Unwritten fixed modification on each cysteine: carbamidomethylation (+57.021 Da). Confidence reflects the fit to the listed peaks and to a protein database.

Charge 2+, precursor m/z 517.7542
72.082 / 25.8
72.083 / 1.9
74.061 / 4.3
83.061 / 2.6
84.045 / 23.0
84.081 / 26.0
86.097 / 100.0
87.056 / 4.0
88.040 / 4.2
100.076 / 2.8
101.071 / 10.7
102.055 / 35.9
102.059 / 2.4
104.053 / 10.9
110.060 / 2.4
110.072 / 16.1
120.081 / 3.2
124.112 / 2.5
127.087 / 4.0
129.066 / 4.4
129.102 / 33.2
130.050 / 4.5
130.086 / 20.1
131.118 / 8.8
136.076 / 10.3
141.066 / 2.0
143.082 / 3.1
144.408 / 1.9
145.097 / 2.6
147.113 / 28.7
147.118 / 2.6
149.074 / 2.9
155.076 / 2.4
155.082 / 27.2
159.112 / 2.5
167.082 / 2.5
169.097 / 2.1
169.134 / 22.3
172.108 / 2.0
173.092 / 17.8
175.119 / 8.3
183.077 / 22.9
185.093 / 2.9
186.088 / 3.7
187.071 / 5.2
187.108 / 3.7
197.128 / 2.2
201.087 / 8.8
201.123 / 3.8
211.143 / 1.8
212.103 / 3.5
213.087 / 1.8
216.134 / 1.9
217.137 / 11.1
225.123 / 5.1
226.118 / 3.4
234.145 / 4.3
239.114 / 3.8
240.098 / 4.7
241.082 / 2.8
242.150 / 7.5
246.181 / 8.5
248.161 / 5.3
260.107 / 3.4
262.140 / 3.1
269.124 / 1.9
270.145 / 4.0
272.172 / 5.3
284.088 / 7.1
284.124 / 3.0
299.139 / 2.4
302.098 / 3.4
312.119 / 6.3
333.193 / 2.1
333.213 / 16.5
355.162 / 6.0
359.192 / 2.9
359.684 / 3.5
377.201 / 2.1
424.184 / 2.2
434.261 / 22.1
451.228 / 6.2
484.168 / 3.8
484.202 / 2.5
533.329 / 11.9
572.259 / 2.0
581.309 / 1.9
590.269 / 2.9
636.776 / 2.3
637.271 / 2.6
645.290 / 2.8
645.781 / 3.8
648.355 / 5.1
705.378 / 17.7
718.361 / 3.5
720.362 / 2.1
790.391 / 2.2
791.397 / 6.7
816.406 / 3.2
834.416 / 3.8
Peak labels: 147.113 y1 +K, 246.181 y2 +V, 333.213 y3 +S, 434.261 y4 +T, 533.329 y5 +V, 648.355 y6 +D, 705.378 y7 +G, 834.416 y8 +E, 201.087 b2 +EA, 129.102 y1-H2O, 130.086 y1-NH3, 816.406 y8-H2O, 183.077 b2-H2O, 312.119 b3-H2O, 484.168 b5-H2O, 102.055 a1, 173.092 a2, 284.088 internal-EGD-H2O, 302.098 internal-EGD, 72.082 immonium V, 74.061 immonium T, 84.045 immonium E-H2O, 84.081 immonium K-NH3, 88.040 immonium D
Call: EAEGDVTSVK 99%
Formula: C42H71N11O19 | Theoretical neutral mass: 1033.4928 Da | Explained intensity: 45% | Bonds covered: 8 of 9 | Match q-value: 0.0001 | Protein's organism: Sparus aurata | Observed mass: 1033.494 Da | Residues the ladder does not order: E1-A2

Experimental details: The sample was obtained from Sparus aurata. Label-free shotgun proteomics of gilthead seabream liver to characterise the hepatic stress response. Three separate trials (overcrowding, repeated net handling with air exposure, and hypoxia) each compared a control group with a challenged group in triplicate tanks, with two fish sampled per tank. Sample details: material: liver; trial: overcrowding; time: 54 days. The sample was digested using trypsin. The experiment used Q Exactive as its mass spectrometer.